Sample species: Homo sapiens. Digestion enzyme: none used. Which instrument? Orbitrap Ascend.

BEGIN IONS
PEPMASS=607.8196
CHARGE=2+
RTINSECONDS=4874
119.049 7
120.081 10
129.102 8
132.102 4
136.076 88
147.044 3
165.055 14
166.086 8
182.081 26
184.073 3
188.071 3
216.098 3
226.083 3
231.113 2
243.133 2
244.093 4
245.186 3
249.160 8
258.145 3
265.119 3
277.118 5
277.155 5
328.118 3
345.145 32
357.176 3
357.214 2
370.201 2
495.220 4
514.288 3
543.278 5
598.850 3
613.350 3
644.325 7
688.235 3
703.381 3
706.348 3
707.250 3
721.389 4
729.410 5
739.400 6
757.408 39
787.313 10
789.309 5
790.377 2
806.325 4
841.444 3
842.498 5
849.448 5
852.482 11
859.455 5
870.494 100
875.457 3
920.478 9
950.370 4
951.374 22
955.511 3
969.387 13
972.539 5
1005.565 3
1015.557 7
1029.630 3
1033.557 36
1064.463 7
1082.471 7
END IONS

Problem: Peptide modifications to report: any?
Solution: The answer is no.

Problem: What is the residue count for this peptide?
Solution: Length: 10 residues.

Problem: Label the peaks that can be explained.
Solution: 182.08: y1, 345.15: y2, 258.15: b2, 357.21: b3, 543.28: b5, 644.33: b6, 757.41: b7, 870.49: b8, 1033.56: b9, 739.40: b7-H2O, 370.20: b7-H2O 2+, 852.48: b8-H2O, 729.41: a7, 842.50: a8, 1005.57: a9, 249.16: internal LY-CO, 277.16: internal LY, 136.08: Y immonium

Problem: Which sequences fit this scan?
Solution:
- KEVGETLLYY - confident, 99%

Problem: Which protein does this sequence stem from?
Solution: NADPH--cytochrome P450 reductase (POR, P16435), residues 555 to 564.

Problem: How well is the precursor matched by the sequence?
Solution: A theoretical m/z of 607.8188 puts the error at +1.3 ppm.

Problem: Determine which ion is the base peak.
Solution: That's b8 at m/z 870.494, in other words the first 8 residues (KEVGETLL), charge 1+.

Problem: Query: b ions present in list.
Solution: b2, b3, b5, b6, b7, b8 and b9.